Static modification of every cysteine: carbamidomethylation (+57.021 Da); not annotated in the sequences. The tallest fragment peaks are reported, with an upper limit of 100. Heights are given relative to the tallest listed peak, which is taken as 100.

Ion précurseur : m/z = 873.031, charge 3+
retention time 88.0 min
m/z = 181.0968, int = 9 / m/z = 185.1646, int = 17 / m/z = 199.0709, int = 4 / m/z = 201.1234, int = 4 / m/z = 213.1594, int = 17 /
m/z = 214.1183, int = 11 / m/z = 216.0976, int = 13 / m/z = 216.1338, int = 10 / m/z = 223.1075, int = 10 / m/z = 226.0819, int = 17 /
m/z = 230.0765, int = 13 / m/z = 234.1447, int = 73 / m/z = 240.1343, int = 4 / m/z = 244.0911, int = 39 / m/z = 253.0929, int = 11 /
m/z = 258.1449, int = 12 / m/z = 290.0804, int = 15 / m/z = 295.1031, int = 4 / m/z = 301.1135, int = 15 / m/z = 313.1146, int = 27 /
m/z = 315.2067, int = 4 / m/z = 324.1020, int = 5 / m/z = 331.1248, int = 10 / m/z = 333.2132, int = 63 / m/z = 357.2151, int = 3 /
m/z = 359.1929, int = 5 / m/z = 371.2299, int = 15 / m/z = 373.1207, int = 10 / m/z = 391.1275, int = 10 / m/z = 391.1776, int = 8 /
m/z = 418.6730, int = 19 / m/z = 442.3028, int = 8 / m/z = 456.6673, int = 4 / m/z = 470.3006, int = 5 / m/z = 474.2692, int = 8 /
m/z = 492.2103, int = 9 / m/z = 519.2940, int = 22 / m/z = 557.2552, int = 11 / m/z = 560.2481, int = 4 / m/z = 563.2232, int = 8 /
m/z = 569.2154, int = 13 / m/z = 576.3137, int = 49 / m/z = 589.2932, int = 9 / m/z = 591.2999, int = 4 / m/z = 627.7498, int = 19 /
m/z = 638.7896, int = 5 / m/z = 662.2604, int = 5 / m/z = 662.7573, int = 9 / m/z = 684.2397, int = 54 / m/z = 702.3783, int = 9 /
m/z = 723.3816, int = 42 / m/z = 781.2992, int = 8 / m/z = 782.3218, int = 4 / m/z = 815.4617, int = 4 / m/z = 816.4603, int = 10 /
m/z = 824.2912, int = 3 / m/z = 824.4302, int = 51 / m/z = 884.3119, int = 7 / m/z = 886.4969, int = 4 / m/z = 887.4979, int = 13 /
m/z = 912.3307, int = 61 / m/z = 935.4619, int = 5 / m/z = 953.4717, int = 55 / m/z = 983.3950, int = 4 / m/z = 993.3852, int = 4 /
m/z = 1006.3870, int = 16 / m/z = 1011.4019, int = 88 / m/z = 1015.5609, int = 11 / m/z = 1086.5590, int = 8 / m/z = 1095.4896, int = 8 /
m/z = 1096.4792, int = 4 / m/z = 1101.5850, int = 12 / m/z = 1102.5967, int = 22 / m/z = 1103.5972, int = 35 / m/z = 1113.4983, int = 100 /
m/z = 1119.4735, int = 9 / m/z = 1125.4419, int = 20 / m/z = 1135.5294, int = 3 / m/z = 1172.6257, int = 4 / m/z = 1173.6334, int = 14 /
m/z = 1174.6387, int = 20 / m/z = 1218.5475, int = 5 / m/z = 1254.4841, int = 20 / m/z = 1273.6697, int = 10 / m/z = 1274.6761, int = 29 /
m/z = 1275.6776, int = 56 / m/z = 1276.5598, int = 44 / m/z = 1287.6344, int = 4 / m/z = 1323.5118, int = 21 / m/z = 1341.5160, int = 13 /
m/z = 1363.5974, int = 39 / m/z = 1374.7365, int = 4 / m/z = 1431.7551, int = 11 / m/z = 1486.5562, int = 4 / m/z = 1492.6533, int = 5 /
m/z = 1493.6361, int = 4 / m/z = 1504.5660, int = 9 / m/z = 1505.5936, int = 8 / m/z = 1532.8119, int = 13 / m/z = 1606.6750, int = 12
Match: NDAMHDPMVNESYCETFGWVSK
Confidence: secure
Formula: C112H161N29O38S3 | Calculated mass: 2616.0719 Da | Intensity explained: 69% | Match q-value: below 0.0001 | Species: Escherichia coli | Measured neutral mass: 2616.071 Da | Stretches of unproven order: N1-D2, M4-H5, S21-K22
Ions assigned: 1113.4983 [y9]; 1011.4019 [b9]; 234.1447 [y2]; 333.2132 [y3]; 912.3307 [b8]; 953.4717 [y8]; 684.2397 [b6]; 824.4302 [y7]; 576.3137 [y5]; 1276.5598 [y10]; 723.3816 [y6]; 244.0911 [int(NE)]; 1363.5974 [y11]; 313.1146 [int(NES-H2O)]; 519.2940 [y4]; 1323.5118 [b12-H2O]; 1254.4841 [b11]; 1125.4419 [b10]; 627.7498 [b11^2]; 226.0819 [int(NE-H2O)]; 301.1135 [b3]; 290.0804 [int(CE)]; 216.0976 [int(NE-CO)]; 1341.5160 [b12]; 569.2154 [b5]; 230.0765 [b2]; 1606.6750 [y13]; 253.0929 [int(HD)]; 214.1183 [int(VN)]; 557.2552 [y9^2]; 331.1248 [int(NES)]; 216.1338 [y2-H2O]; 391.1275 [int(CET)]; 1504.5660 [b13]; 662.7573 [b12-NH3^2]; 1095.4896 [y9-H2O]; 781.2992 [b7]; 563.2232 [b10^2]; 391.1776 [int(FGW)]; 324.1020 [int(YC)]; 1492.6533 [y12]; 638.7896 [y10^2]; 935.4619 [y8-H2O]; 662.2604 [b12-H2O^2]; 456.6673 [b8^2]; 1096.4792 [y9-NH3]; 993.3852 [b9-H2O]; 1486.5562 [b13-H2O]; 315.2067 [y3-H2O]; 824.2912 [b14-NH3^2]
Looks chimeric with: IVTGVTASQALLDEAVR, charge 2, m/z 871.99; its peaks: 213.1594 [b2]; 371.2299 [b4]; 470.3006 [b5]; 474.2692 [y4]; 589.2932 [y5]; 702.3783 [y6]; 815.4617 [y7]; 886.4969 [y8]; 1101.5850 [y10]; 1172.6257 [y11]; 1273.6697 [y12]

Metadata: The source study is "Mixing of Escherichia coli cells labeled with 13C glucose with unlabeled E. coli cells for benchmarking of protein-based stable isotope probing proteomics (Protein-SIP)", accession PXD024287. Sample origin: Escherichia coli. The sample: strain: K-12; material: cell pellet; medium: M9 minimal medium with glucose. Enzyme used for proteolysis: trypsin. Fragmentation: HCD; instrument: Q Exactive Plus.